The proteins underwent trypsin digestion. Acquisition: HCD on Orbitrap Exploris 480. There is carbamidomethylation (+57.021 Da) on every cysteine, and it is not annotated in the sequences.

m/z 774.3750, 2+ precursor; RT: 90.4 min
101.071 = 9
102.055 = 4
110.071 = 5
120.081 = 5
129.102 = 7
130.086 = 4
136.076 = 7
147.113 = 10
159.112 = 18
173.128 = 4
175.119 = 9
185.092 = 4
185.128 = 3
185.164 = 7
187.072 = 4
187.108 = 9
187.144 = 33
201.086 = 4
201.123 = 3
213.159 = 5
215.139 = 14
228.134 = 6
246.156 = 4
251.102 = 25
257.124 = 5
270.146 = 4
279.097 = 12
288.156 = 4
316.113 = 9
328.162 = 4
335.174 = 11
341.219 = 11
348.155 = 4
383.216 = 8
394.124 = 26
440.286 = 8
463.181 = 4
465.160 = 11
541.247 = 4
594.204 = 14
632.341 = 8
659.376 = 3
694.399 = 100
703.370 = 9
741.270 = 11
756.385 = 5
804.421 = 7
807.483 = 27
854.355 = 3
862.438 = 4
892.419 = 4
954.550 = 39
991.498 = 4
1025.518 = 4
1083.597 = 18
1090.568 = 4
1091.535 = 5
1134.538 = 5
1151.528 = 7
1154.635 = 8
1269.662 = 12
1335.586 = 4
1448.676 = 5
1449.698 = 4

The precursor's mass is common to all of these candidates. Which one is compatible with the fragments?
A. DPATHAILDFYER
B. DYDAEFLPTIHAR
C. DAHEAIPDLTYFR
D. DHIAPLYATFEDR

DYDAEFLPTIHAR, option B. b and y ions matched: 1 for A, 15 for B, 2 for C and 1 for D.

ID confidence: 99%
Identified fragments:
- 175.119: y1
- 246.156: y2
- 383.216: y3
- 694.399: y6
- 807.483: y7
- 954.550: y8
- 1083.597: y9
- 1154.635: y10
- 1269.662: y11
- 279.097: b2
- 394.124: b3
- 465.160: b4
- 594.204: b5
- 741.270: b6
- 854.355: b7
- 251.102: a2
- 187.072: DA internal
- 187.144: TI-CO internal
- 201.086: AE internal
- 215.139: TI internal
- 316.113: DAE internal
- 348.155: AEF internal
- 463.181: DAEF internal
- 102.055: Imm-E
- 110.071: Imm-H
- 120.081: Imm-F
- 136.076: Imm-Y